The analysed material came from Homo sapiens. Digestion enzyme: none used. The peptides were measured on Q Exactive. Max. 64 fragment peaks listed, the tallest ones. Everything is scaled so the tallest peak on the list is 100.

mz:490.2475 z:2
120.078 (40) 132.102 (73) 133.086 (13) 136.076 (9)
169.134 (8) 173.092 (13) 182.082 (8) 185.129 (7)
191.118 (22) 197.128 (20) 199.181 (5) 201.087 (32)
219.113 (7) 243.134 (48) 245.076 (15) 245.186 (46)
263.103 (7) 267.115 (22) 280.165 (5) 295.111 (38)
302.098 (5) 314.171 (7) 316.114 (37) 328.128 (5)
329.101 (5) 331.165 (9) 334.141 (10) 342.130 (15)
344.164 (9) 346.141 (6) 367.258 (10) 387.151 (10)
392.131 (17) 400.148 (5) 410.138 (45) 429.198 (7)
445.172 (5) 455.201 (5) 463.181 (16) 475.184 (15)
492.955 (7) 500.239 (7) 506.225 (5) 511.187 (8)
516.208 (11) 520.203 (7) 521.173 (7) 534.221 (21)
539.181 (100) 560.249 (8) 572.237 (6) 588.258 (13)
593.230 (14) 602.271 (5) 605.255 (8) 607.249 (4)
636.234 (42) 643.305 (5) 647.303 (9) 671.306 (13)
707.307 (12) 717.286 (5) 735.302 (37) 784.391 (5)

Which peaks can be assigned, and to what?
132.102 y1 +L | 245.186 y2 +L | 295.111 b2 +M(ox)F | 410.138 b3 +D | 539.181 b4 +E | 636.234 b5 +P | 735.302 b6 +V | 346.141 b3-CH4SO | 392.131 b3-H2O | 475.184 b4-CH4SO | 521.173 b4-H2O | 572.237 b5-CH4SO | 671.306 b6-CH4SO | 717.286 b6-H2O | 784.391 b7-CH4SO | 267.115 a2 | 511.187 a4 | 707.307 a6 | 169.134 int. PV-CO | 197.128 int. PV | 245.076 int. DE | 263.103 int. FD | 342.130 int. DEP

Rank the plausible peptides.
1. M(ox)FDEPVLL 99%